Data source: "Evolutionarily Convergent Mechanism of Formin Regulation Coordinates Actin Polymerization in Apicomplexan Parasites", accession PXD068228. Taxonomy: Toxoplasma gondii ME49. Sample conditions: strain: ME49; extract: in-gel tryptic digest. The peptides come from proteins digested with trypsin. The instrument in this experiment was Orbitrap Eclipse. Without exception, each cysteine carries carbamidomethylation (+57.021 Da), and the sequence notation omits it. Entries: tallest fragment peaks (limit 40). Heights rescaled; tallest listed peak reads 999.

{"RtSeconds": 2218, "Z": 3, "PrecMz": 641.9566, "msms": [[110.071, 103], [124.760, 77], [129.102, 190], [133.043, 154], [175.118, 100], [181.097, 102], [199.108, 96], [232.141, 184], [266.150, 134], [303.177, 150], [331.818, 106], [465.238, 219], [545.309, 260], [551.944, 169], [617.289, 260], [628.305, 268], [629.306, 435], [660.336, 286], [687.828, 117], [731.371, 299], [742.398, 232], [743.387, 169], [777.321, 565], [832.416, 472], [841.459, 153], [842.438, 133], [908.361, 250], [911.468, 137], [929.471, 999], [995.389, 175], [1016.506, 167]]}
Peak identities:
y1 +R 175.118
y2 +G 232.141
y3 +A 303.177
y5 +LE 545.309
y6 +D 660.336
y7 +A 731.371
y8 +T 832.416
y9 +P 929.471
y9(2+) 465.238
y10 +S 1016.506
b7 617.289
b8 +C 777.321
b9 +M 908.361
b10 +S 995.389
y9-18 911.468
internal PT-18 181.097
internal PT 199.108
imm C(cam) 133.043
Ranked matches: {"KGGDTSACMSPTADLEAGR": "99%"}
Calculated monoisotopic mass: 1922.8462 Da | Precursor error: +0.9 ppm | Share of listed intensity explained: 68% | Bonds covered: 11 of 18 | Measured neutral mass: 1922.848 Da | Order not fixed by the main ion series: K1-A7, L15-E16